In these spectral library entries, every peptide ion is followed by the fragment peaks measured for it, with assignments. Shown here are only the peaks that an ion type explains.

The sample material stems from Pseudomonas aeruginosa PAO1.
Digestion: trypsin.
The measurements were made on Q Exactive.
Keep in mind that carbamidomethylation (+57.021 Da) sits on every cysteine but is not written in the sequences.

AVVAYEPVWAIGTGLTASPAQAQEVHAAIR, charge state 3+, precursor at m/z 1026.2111
159.091 / 14 "imm W",
169.133 / 8 "internal PV-CO",
171.112 / 65 "b2",
175.119 / 15 "y1",
197.128 / 16 "internal PV",
207.112 / 5 "internal AY-CO",
235.108 / 17 "internal AY",
258.124 / 7 "internal WA",
270.181 / 75 "b3",
288.203 / 6 "y2",
293.112 / 17 "internal YE",
313.223 / 8 "a4",
334.175 / 16 "internal VAY",
341.217 / 55 "b4",
359.239 / 20 "y3",
364.149 / 19 "internal AYE",
383.207 / 24 "internal PVW",
430.276 / 19 "y4",
454.243 / 58 "internal PVWA",
476.285 / 7 "a5",
504.281 / 15 "b5",
567.332 / 48 "y5",
633.326 / 5 "b6",
645.840 / 11 "y12^2",
646.348 / 16 "y12^2 M+1",
666.401 / 23 "y6",
689.369 / 7 "y13^2",
910.982 / 7 "y18^2",
923.499 / 17 "y8",
930.485 / 6 "y19-H2O^2",
939.491 / 7 "y19^2",
939.995 / 16 "y19^2 M+1",
994.536 / 23 "y9",
1122.612 / 7 "y10",
1222.664 / 21 "y24^2",
1223.167 / 39 "y24^2 M+1",
1290.689 / 100 "y12",
1377.721 / 54 "y13",
1448.747 / 30 "y14",
1549.799 / 43 "y15",
1719.915 / 28 "y17",
1820.942 / 16 "y18",
1860.973 / 8 "y19-NH3",
1877.963 / 48 "y19"
Match confidence: 0.99

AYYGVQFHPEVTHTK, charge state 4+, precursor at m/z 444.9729
207.113 / 100 "a2",
235.108 / 16 "b2",
248.160 / 20 "y2",
385.219 / 7 "y3",
465.741 / 11 "y8-H2O^2",
569.283 / 12 "y14^3",
585.335 / 7 "y5",
603.307 / 15 "y10-H2O^2",
603.800 / 21 "y10-NH3^2",
690.357 / 15 "y12^2",
793.418 / 15 "y7-H2O",
811.431 / 54 "y7",
948.493 / 6 "y8"
Match confidence: 0.99

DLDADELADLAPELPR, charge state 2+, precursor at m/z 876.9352
175.118 / 13 "y1",
201.123 / 52 "a2",
227.103 / 9 "internal PE",
229.118 / 43 "b2",
272.173 / 10 "y2",
300.155 / 11 "internal LDA",
302.098 / 11 "internal DAD",
344.145 / 21 "b3",
413.239 / 12 "internal LADL",
415.181 / 14 "b4",
611.351 / 100 "y5",
682.389 / 47 "y6",
795.464 / 44 "y7",
910.496 / 43 "y8",
981.541 / 60 "y9",
1094.605 / 17 "y10",
1338.687 / 14 "y12"
Match confidence: 0.99

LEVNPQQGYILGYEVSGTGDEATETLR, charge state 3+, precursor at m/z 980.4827
175.118 / 38 "y1",
193.097 / 8 "internal GY-CO",
221.091 / 9 "internal GY",
225.123 / 9 "b2-H2O",
243.134 / 42 "b2",
354.178 / 20 "internal PQQ",
389.247 / 16 "y3",
456.244 / 15 "b4",
619.338 / 22 "y5",
690.368 / 15 "y6",
809.404 / 34 "b7",
819.411 / 17 "y7",
991.465 / 62 "y9",
1029.494 / 72 "b9",
1125.559 / 100 "b10-NH3",
1132.518 / 20 "y11-NH3",
1149.531 / 49 "y11",
1218.560 / 18 "y12-H2O",
1236.558 / 80 "y12",
1238.641 / 52 "b11-NH3",
1335.631 / 21 "y13"
Match confidence: 0.99